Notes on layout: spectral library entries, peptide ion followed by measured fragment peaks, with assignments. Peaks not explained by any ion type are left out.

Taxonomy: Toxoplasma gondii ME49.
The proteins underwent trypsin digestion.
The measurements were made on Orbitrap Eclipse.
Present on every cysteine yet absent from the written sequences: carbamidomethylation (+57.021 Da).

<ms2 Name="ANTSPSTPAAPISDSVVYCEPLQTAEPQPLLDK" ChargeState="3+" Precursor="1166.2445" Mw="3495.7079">
<mz>136.076 147.113 169.097 183.149 186.088 211.144 226.119 240.135 262.140 269.125 287.136 290.082 298.177 324.103 324.229 337.152 339.204 355.162 356.158 374.169 375.225 413.204 436.257 439.257 450.272 453.144 454.229 488.311 500.235 511.289 525.269 549.341 567.350 585.363 599.305 640.332 641.294 659.301 664.369 696.391 725.401 792.456 810.474 827.388 861.434 880.419 881.409 898.429 921.503 939.514 1010.553 1108.566 1111.600 1222.635 1239.659 1352.737 1379.644 1431.778 1449.795 1560.816 1738.861 1901.927</mz>
<intensity>9 6 4 24 7 23 22 6 19 7 5 6 5 7 7 6 24 4 13 6 18 17 10 20 5 6 4 4 8 4 9 9 6 91 9 13 12 12 10 5 4 4 100 5 5 12 9 17 14 18 22 5 32 14 8 4 6 5 41 4 7 6</intensity>
<label>"imm. Y" "y1" "int(PA)" "int(PI-CO)" "b2" "int(PI)" "int(PQ)" "int(PAA)" "y2" "b3-H2O" "b3" "int(CE)" "int(PIS)" "int(YC)" "int(PLL)" "int(EPQ-H2O)" "int(PLQ)" "int(EPQ)" "b4-H2O" "b4" "y3" "int(PISD)" "int(PQPL)" "int(PLLD)" "int(PAAPI)" "int(YCE)" "int(PSTPA)" "y4" "int(PISDS)" "int(PLQTA)" "int(PSTPAA)" "int(PQPLL)" "y5-H2O" "y5" "int(PISDSV)" "int(PLQTAE)" "b7-H2O" "b7" "int(PQPLLD)" "y6-NH3" "y13 2+" "y7-H2O" "y7" "b9" "y15-NH3 2+" "b10-H2O" "b10-NH3" "b10" "y8-H2O" "y8" "y9" "b12" "y10" "y11-NH3" "y11" "y12" "b15-H2O" "y13-H2O" "y13" "y14-H2O" "y15" "y16"</label>
</ms2>
P(correct): 99%

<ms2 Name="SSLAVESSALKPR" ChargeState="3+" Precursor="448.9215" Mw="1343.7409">
<mz>102.055 147.076 175.071 175.119 270.145 272.171 288.157 379.730 400.269 435.248 444.251 493.785 513.353 529.308 584.389 671.422 758.453 869.482 887.496 986.551 1057.597</mz>
<intensity>15 22 19 43 24 35 9 32 25 27 30 23 38 28 21 41 99 15 100 18 10</intensity>
<label>"imm. E" "a2" "b2" "y1" "b3-H2O" "y2" "b3" "y7 2+" "y3" "y8-H2O 2+" "y8 2+" "y9 2+" "y4" "y10 2+" "y5" "y6" "y7" "y8-H2O" "y8" "y9" "y10"</label>
</ms2>
P(correct): 99%

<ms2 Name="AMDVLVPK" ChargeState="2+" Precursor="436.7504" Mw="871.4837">
<mz>84.081 86.096 101.107 104.053 129.102 130.086 147.113 175.090 203.085 226.155 227.139 244.166 312.230 318.112 328.187 343.234 346.143 389.186 417.183 427.255 456.319 459.226 555.385 670.412 801.457</mz>
<intensity>8 14 2 13 13 4 11 60 13 13 2 100 1 12 46 9 8 3 2 5 5 5 7 22 2</intensity>
<label>"imm. K-NH3" "imm. L/I" "imm. K" "imm. M" "y1-H2O" "y1-NH3" "y1" "a2" "b2" "y2-H2O" "y2-NH3" "y2" "int(VLV)" "b3" "int(DVL)" "y3" "int(MDV)" "a4" "b4" "int(DVLV)" "y4" "int(MDVL)" "y5" "y6" "y7"</label>
</ms2>
P(correct): 99%

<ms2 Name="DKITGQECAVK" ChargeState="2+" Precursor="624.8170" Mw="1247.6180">
<mz>129.102 130.086 147.113 215.139 226.119 227.102 244.129 246.181 287.136 315.131 317.219 322.176 329.218 331.141 339.203 340.187 357.213 416.177 430.265 440.248 458.262 460.187 477.249 567.303 606.291 615.811 616.305 643.345 734.356 772.382 791.370 874.406 875.396 892.417 985.429 987.488 1003.448 1005.500 1102.514</mz>
<intensity>29 4 8 1 32 4 29 3 1 1 3 2 5 1 13 3 20 2 1 1 4 1 10 7 6 7 3 1 5 2 35 3 2 100 1 3 5 54 4</intensity>
<label>"y1-H2O" "y1-NH3" "y1" "int(IT)" "b2-H2O" "b2-NH3" "b2" "y2" "int(TGQ)" "int(GQE)" "y3" "b6 2+" "a3" "int(CAV)" "b3-H2O" "b3-NH3" "b3" "int(TGQE)" "a4" "b4-H2O" "b4" "int(ECAV)" "y4" "y10 2+" "y5" "p-H2O 2+" "p-NH3 2+" "b6" "y6" "b7" "y7" "y8-H2O" "y8-NH3" "y8" "b9-H2O" "y9-H2O" "b9" "y9" "b10"</label>
</ms2>
P(correct): 99%

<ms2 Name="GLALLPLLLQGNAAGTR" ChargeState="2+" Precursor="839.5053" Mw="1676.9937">
<mz>143.118 171.113 183.149 185.130 199.181 211.143 227.177 242.150 324.228 327.239 355.233 440.324 468.318 605.850 646.330 774.381 887.464 1000.550 1210.691</mz>
<intensity>6 5 8 5 8 11 5 49 7 15 43 11 9 9 16 12 24 13 100</intensity>
<label>"a2" "b2" "int(LP-CO)" "int(LA)" "int(LL-CO)" "int(LP)" "int(LL)" "b3" "int(LLP)" "a4" "b4" "a5" "b5" "y12 2+" "y7" "y8" "y9" "y10" "y12"</label>
</ms2>
P(correct): 99%

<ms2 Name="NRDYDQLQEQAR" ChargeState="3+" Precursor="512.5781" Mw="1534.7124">
<mz>101.071 136.076 158.092 175.119 229.130 246.157 254.124 271.150 307.158 332.639 357.187 374.214 386.177 396.671 485.248 503.258 549.243 613.304 614.290 631.316 664.269 744.399 764.335 775.308 792.327 877.414 888.391 905.411</mz>
<intensity>9 11 4 29 3 8 4 5 11 14 5 17 11 4 5 70 16 12 35 100 60 23 5 6 100 13 6 18</intensity>
<label>"imm. Q" "imm. Y" "y1-NH3" "y1" "y2-NH3" "y2" "b2-NH3" "b2" "y5-H2O 2+" "b5 2+" "y3-NH3" "y3" "b3" "b6 2+" "y4-H2O" "y4" "b4" "y5-H2O" "y5-NH3" "y5" "b5" "y6" "a6" "b6-NH3" "b6" "a7" "b7-NH3" "b7"</label>
</ms2>
P(correct): 99%